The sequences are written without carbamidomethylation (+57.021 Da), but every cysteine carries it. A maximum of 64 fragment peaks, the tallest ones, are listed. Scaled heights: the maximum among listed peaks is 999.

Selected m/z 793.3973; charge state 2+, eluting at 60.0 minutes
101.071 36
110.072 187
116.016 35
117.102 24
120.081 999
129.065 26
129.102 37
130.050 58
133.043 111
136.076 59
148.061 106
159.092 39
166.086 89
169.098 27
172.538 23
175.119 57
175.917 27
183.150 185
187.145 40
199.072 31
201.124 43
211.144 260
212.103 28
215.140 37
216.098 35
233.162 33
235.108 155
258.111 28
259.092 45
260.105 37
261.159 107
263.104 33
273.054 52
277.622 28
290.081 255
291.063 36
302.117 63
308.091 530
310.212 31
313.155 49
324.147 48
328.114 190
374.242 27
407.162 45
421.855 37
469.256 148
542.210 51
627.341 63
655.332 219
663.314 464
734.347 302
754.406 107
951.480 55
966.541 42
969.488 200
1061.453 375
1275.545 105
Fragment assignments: y1+ +E (148.061), y2+ +C (308.091), y3+ +V (407.162), b4+ (469.256), b5+ +W (655.332), b6+ +V (754.406), b8+ +SQ (969.488), y1-H2O+ (130.050), y2-H2O+ (290.081), b8-H2O+ (951.480), a5+ (627.341), int(PL-CO) (183.150), int(PL) (211.144), int(SQ) (216.098), int(VC) (260.105), int(FI) (261.159), int(PLV) (310.212), int(HW) (324.147), immonium Q (101.071), immonium H (110.072), immonium F (120.081), immonium C(cam) (133.043), immonium W (159.092)
Interpretation: AFIHWVSQPLVCE, almost certain
Modifications: only the fixed ones
Bond coverage: 7 of 12
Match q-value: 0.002
Protein: Glutamine--tRNA ligase (Qars1, Q8BML9)
Residues: 676-688
Protein's organism: Mus musculus
Precursor neutral mass: 1584.780 Da
Cleavage: one end was not made by the enzyme
Stretches of unproven order: A1-H4, S7-Q8, P9-L10

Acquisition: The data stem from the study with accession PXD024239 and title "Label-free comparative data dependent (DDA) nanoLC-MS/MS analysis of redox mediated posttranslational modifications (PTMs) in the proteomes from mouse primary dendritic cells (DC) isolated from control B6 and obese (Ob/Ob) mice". The sample originates from Mus musculus. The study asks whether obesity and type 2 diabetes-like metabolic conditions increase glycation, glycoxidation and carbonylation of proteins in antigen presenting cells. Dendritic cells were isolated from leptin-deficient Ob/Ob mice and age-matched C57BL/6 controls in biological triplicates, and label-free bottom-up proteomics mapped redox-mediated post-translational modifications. Digestion was done with trypsin. Instrument used: Q Exactive HF.